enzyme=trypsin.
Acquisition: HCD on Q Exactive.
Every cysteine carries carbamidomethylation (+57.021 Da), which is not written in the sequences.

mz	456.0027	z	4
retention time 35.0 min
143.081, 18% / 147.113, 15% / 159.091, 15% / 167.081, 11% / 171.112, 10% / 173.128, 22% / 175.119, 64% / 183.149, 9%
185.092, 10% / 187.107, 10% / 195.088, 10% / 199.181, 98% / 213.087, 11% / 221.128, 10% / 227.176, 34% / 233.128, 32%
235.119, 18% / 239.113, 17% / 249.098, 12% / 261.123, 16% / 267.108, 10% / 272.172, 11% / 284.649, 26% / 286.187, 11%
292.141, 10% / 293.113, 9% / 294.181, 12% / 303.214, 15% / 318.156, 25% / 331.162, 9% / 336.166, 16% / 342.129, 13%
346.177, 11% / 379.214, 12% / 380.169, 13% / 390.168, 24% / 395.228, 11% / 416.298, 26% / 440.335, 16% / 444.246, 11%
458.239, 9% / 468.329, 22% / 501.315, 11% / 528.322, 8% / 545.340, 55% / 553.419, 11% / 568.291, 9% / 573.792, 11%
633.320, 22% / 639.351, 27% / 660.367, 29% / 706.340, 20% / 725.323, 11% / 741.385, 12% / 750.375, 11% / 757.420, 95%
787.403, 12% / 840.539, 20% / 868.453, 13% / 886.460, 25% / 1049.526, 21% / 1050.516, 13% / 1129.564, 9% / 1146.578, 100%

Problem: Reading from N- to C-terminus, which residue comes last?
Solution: Arginine (R).

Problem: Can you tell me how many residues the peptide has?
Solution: Peptide length = 15 residues.

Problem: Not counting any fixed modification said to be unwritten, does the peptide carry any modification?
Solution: Nope.

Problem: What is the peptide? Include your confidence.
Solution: LIIPTHPYEPDEIKR - high, 99%

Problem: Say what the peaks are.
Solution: 175.119 y1, 185.092 internal PD-CO, 199.181 a2, 213.087 internal PD, 227.176 b2, 233.128 internal PY-CO, 235.119 internal HP, 239.113 internal TH, 261.123 internal PY, 286.187 y2-NH3, 293.113 internal YE, 303.214 y2, 318.156 internal PTH-H2O, 336.166 internal PTH, 342.129 internal EPD, 379.214 y6++, 390.168 internal PYE, 416.298 y3, 545.340 y4, 573.792 y9++, 633.320 y10-H2O++, 660.367 y5, 725.323 internal PTHPYE, 757.420 y6, 868.453 y7-H2O, 886.460 y7, 1049.526 y8, 1146.578 y9

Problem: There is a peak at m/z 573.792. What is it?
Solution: Peak at m/z 573.792, assigned y9++: the last 9 residues (PYEPDEIKR), charge 2+.

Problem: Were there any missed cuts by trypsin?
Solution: Missed cleavages: 1; C-terminal to K14.

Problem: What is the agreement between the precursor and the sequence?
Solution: We calculate m/z 456.0031, so the error is -0.8 ppm.

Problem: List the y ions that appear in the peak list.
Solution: y1, y2, y3, y4, y5, y6, y7, y8 and y9.